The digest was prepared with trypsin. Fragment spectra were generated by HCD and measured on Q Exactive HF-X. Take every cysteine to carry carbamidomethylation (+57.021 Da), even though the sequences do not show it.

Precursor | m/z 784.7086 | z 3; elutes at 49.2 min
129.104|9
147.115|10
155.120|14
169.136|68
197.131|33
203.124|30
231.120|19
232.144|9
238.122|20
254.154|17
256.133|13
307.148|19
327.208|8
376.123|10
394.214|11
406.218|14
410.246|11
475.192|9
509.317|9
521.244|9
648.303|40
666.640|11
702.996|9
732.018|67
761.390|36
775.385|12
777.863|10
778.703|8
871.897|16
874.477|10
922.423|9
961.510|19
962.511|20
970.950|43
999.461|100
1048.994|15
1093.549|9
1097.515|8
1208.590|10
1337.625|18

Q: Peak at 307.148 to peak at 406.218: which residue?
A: Observed 99.070, residue mass 99.068, matched to valine (V).

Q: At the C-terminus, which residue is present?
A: K, lysine.

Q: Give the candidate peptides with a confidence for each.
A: GTPVGPTGMTWSGFRPSDDVCK - 99%

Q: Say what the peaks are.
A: 147.115: y1 | 307.148: y2 | 406.218: y3 | 521.244: y4 | 777.863: y13++ | 871.897: y15++ | 922.423: y16++ | 970.950: y17++ | 999.461: y18++ | 1048.994: y19++ | 1097.515: y20++ | 732.018: y20+++ | 256.133: b3 | 129.104: y1-H2O | 238.122: b3-H2O | 394.214: b5-H2O | 778.703: p-H2O+++ | 254.154: int(PVG)
Probably mixed in: VMEDMSIIGETEGR [z=2] - 231.120: b2 | 232.144: y2 | 475.192: b4 | 648.303: y6 | 761.390: y7 | 874.477: y8 | 961.510: y9